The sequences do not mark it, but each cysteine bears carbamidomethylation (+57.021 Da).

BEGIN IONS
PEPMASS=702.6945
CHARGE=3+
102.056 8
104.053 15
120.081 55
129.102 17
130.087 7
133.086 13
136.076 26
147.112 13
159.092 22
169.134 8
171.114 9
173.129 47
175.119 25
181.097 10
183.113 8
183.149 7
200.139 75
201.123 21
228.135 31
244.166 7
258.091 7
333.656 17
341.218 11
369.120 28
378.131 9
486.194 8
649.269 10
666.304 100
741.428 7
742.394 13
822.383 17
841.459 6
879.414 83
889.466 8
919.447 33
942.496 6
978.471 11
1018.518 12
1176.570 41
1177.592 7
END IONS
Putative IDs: {"NILVDDFLPTVGGVPCYAR": 0.90}
PTMs: only the fixed ones | Calculated monoisotopic mass: 2105.0616 Da | Precursor error: +0.1 ppm | Bond coverage: 8 of 18 | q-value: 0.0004 | Precursor neutral mass: 2105.062 Da | Order not shown by the fragments: N1-I2, V4-L8, P9-T10, G13-V14, P15-A18
Peak identities: Imm-F at 120.081 | Imm-Y at 136.076 | internal-TV-28 at 173.129 | y1 at 175.119 | internal-TV-18 at 183.113 | a2 at 200.139 | internal-TV at 201.123 | b2 at 228.135 | internal-PC at 258.091 | y5^2+ at 333.656 | b3 at 341.218 | internal-DDF at 378.131 | y5-17 at 649.269 | y5 at 666.304 | y7 at 822.383 | y8 at 879.414 | y9 at 978.471 | y11 at 1176.570

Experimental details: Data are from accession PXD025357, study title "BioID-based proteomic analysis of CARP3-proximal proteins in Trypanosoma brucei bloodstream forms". This one is from Trypanosoma brucei. The proteins were cleaved with trypsin. Instrument used: Q Exactive. The software merged each recognised isotope cluster into one peak at charge 1.